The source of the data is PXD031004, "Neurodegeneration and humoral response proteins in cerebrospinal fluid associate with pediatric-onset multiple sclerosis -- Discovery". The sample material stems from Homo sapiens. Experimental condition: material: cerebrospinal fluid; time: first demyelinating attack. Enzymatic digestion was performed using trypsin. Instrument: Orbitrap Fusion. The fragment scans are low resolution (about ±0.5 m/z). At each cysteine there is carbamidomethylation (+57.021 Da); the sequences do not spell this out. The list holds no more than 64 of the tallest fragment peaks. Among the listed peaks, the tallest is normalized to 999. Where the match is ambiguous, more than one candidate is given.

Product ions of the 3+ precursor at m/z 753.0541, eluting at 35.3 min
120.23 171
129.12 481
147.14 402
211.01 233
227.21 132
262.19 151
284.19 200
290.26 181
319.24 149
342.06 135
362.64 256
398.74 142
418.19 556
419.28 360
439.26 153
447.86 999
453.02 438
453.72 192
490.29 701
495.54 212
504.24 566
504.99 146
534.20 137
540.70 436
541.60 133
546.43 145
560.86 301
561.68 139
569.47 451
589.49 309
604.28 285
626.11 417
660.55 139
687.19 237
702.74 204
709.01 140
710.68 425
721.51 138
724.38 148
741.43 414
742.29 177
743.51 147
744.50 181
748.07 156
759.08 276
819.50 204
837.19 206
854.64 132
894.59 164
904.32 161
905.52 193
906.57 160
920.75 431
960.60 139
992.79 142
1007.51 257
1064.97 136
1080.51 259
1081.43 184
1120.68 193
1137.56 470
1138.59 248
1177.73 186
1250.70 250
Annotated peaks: 129.12: y1-H2O, 147.14: y1, 262.19: y2, 319.24: y3, 362.64: b6^2, 418.19: y4, 447.86: b8^2, 504.24: b9^2, 540.70: y10^2, 560.86: b10^2, 569.47: y11^2, 589.49: b11^2, 604.28: y6, 626.11: y12^2, 710.68: y20^3 or y14^2, 724.38: b6, 741.43: y7, 742.29: y7+i, 759.08: b14^2, 920.75: b17^2, 1007.51: b9, 1064.97: y20^2, 1080.51: y10, 1081.43: y10+i, 1120.68: b10, 1137.56: y11, 1138.59: y11+i, 1177.73: b11, 1250.70: y12
Peptide matches:
1. KAEEEHLGILGPQ(+0.98)LHADVGDK 95%
Chemical formula: C98H157N27O34; Calculated mass: 2256.1386 Da; Mass error: +0.8 ppm; Bond coverage: 12 of 20; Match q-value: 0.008; Protein match: Ceruloplasmin (CP, P00450); Organism: Homo sapiens